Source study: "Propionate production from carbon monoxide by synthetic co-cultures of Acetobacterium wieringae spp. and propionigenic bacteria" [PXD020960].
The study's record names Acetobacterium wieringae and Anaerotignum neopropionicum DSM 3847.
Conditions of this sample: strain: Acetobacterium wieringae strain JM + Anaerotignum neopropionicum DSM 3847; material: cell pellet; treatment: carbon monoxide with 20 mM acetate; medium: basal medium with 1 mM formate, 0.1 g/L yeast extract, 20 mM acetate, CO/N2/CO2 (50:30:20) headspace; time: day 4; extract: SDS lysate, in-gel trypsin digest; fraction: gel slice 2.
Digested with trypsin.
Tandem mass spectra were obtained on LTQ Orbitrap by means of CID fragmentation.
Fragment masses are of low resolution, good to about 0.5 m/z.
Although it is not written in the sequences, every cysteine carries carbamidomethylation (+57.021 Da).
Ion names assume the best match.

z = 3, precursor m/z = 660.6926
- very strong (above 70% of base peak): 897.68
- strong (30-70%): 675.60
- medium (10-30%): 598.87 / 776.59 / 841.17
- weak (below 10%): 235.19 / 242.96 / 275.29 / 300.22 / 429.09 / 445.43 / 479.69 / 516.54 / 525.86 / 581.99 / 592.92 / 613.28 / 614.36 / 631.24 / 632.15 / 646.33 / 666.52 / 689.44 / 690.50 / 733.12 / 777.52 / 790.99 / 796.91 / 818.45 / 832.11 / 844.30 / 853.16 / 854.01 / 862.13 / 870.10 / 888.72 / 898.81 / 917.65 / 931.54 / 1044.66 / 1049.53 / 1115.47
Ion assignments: 598.87 = y17^3; 631.24 = b6; 632.15 = b6+i; 675.60 = y13^2; 689.44 = y7; 690.50 = y7+i; 733.12 = y14^2; 776.59 = y15^2; 818.45 = y8; 832.11 = y16-18^2; 841.17 = y16^2; 897.68 = y17^2; 917.65 = b18^2
Best match: SVLESDPHALIEGMLIGAK (0.90)
Theoretical neutral mass: 1979.0398 Da
Matched intensity: 82%
Bonds covered: 8 of 18
Residues whose order the peaks leave open: S1-V2, P7-I11, G13-A18